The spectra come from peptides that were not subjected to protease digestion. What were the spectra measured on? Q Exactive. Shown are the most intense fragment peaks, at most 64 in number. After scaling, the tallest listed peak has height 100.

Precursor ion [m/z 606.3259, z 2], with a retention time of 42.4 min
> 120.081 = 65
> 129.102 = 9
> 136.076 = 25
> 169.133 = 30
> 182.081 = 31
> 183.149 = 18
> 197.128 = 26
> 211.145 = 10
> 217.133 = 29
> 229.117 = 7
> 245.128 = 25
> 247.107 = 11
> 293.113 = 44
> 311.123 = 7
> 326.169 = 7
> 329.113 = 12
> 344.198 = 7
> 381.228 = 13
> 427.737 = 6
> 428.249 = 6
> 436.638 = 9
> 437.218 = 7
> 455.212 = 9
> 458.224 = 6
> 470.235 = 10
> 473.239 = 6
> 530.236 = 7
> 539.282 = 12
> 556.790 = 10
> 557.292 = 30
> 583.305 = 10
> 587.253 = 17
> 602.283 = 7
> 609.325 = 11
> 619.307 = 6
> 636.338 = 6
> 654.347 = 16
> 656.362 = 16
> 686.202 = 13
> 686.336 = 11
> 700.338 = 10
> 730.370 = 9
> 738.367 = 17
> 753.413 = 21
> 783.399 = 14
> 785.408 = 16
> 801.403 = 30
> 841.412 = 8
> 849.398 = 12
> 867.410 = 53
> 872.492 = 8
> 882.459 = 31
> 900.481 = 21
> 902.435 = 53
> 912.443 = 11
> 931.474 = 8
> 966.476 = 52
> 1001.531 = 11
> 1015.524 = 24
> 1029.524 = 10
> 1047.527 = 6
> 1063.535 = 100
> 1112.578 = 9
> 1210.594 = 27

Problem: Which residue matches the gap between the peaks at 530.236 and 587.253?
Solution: That is a gap of 57.017, so it matches glycine (G) (residue mass 57.021).

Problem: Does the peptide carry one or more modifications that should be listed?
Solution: No, there is none to report.

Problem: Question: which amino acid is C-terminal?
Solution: Y (tyrosine).

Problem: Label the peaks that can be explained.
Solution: y1+ +Y (182.081), y4+ +PHN (530.236), y5+ +G (587.253), y6+ +L (700.338), y8+ +TT (902.435), y9+ +I (1015.524), y10+ +P (1112.578), y10++ (556.790), b2+ +VP (197.128), a2+ (169.133), imm Y (136.076)

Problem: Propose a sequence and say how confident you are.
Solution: VPITTLGPHNY
Confidence in the match: 99%
Probable co-eluting peptide: FPVEEKAVEY (2+, m/z 605.80): b2+ (245.128), y2+ (311.123), b3+ (344.198), b4+ (473.239), b5+ (602.283), y5+ (609.325), y6+ (738.367), y7+ (867.410), b8+ (900.481), y8+ (966.476), b9+ (1029.524), y9+ (1063.535)